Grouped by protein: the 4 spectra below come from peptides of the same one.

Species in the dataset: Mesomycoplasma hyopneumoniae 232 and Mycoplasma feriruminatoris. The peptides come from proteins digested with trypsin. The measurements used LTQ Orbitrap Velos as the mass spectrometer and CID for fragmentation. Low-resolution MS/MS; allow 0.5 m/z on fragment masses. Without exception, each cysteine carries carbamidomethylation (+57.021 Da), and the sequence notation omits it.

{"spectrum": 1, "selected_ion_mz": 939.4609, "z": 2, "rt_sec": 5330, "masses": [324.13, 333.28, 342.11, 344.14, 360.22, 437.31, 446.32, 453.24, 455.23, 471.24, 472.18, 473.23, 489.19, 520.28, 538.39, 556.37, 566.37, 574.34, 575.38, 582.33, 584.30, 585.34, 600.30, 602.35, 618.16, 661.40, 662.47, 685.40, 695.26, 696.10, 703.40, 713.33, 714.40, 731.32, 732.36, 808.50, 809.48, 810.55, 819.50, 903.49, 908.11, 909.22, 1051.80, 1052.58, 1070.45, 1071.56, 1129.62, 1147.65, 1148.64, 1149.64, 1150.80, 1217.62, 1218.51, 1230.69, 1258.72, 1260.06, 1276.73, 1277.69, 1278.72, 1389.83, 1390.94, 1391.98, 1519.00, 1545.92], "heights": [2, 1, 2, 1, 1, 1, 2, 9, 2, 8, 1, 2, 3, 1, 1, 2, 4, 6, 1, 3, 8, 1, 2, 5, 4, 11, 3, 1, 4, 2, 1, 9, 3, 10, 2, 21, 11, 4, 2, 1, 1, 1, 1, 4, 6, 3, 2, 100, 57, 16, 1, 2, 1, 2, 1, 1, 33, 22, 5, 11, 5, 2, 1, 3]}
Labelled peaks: 446.32: y4, 661.40: y6 +SQ, 808.50: y7 +F, 1147.65: y10 +PEI, 1276.73: y11 +E, 1389.83: y12 +I, 360.22: b3 +EET, 489.19: b4 +E, 602.35: b5 +I, 731.32: b6 +E, 1070.45: b9 +PEI, 1217.62: b10 +F, 1545.92: b13 +SQL, 342.11: b3-18, 471.24: b4-18, 584.30: b5-18, 713.33: b6-18, 1052.58: b9-18, 472.18: b4-18 M+1, 585.34: b5-18 M+1, 662.47: y6 M+1, 714.40: b6-18 M+1, 732.36: b6 M+1, 809.48: y7 M+1, 1071.56: b9 M+1, 1148.64: y10 M+1, 1218.51: b10 M+1, 1277.69: y11 M+1, 1390.94: y12 M+1
Matches:
1. EETEIEPEIFSQLSAR | confident

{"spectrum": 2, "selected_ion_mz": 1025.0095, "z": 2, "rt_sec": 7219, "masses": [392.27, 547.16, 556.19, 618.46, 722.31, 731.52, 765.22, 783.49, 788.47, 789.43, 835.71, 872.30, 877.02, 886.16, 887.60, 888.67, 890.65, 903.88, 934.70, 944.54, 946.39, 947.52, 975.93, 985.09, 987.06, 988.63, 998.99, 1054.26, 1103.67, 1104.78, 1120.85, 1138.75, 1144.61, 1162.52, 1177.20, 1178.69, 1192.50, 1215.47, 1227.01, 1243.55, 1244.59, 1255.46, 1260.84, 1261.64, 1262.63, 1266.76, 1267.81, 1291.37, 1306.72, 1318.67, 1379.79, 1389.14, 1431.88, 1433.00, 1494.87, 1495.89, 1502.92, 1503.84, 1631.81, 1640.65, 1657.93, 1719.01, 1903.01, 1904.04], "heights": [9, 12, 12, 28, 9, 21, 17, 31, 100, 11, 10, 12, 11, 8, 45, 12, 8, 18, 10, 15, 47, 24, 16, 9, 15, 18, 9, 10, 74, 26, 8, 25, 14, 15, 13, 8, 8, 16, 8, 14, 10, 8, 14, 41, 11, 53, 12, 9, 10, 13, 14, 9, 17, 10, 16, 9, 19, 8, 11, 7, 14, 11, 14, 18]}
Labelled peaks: 618.46: y6, 731.52: y7 +L, 788.47: y8 +G, 887.60: y9 +V, 1103.67: y11 +SE, 1266.76: y12 +Y, 1379.79: y13 +L, 1494.87: y14 +D, 1657.93: y15 +Y, 886.16: y16^2 +L, 392.27: b3 +DYL, 783.49: b6 +YDL, 946.39: b7 +Y, 1162.52: b9 +SE, 1261.64: b10 +V, 1318.67: b11 +G, 1431.88: b12 +L, 1502.92: b13 +A, 1631.81: b14 +E, 1903.01: b17 +SAI, 1144.61: b9-18, 1243.55: b10-18, 789.43: y8 M+1, 888.67: y9 M+1, 947.52: b7 M+1, 1104.78: y11 M+1, 1244.59: b10-18 M+1, 1262.63: b10 M+1, 1267.81: y12 M+1, 1433.00: b12 M+1, 1495.89: y14 M+1, 1503.84: b13 M+1, 1904.04: b17 M+1
Matches:
1. DYLYDLYSEVGLAESAIK | confident

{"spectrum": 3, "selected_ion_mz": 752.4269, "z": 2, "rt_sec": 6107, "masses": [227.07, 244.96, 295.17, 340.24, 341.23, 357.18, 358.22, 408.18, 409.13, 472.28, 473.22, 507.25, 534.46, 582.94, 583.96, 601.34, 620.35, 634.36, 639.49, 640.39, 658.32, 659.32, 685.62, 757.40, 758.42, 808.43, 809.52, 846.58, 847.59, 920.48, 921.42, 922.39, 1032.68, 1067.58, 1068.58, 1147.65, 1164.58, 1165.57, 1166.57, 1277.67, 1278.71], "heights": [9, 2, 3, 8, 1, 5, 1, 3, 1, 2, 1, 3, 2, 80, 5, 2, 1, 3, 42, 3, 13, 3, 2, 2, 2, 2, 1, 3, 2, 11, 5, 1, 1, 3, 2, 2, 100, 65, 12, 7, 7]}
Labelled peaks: 357.18: y3 +PLK, 472.28: y4 +D, 601.34: y5 +E, 658.32: y6 +G, 757.40: y7 +V, 920.48: y8 +Y, 1067.58: y9 +F, 1164.58: y10 +P, 582.94: y10^2, 1277.67: y11 +I, 639.49: y11^2, 227.07: b2 +IL, 846.58: b7, 358.22: y3 M+1, 659.32: y6 M+1, 921.42: y8 M+1, 1068.58: y9 M+1, 1165.57: y10 M+1, 1278.71: y11 M+1
Matches:
1. ILIPFYVGEDPLK | confident

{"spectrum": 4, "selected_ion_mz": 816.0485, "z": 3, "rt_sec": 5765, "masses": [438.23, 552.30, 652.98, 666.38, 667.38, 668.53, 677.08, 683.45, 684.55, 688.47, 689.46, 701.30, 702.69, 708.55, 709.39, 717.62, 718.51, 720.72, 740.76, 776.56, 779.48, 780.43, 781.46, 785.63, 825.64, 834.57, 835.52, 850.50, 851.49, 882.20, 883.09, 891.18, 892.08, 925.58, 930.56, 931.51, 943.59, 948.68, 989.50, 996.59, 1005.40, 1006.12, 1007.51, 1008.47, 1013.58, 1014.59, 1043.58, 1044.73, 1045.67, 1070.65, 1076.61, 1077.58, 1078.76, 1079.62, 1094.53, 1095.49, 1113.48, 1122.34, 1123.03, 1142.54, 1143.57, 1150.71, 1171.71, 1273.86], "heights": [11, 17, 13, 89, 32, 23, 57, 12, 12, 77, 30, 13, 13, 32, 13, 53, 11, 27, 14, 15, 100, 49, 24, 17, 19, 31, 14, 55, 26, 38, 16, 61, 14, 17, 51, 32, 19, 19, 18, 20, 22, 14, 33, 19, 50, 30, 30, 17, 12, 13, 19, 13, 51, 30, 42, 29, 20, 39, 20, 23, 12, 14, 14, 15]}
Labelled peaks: 438.23: y4, 552.30: y5 +N, 666.38: y6 +N, 779.48: y7 +L, 850.50: y8 +A, 1013.58: y9 +Y, 1142.54: y10 +E, 677.08: y12^2 +PL, 720.72: y13^2 +S, 1007.51: b8, 1094.53: b9 +S, 652.98: b11^2 +PL, 717.62: b12^2 +E, 834.57: b14^2 +YA, 891.18: b15^2 +L, 1078.76: b18^2 +NNF, 1122.34: b19^2 +S, 1150.71: b20^2 +G, 989.50: b8-18, 708.55: b12-18^2, 825.64: b14-18^2, 667.38: y6 M+1, 780.43: y7 M+1, 851.49: y8 M+1, 1008.47: b8 M+1, 1014.59: y9 M+1, 1095.49: b9 M+1, 1143.57: y10 M+1
Matches:
1. NDYYHQSVSPLEYALNNFSGK | confident

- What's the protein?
  ribonucleoside-diphosphate reductase (nrdF, Q601P5, Mesomycoplasma hyopneumoniae).

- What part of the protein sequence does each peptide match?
  NDYYHQSVSPLEYALNNFSGK (19-39), ILIPFYVGEDPLK (171-183), DYLYDLYSEVGLAESAIK (269-286), EETEIEPEIFSQLSAR (308-323).

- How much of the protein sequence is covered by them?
  19%, that is 68 of 353 residues.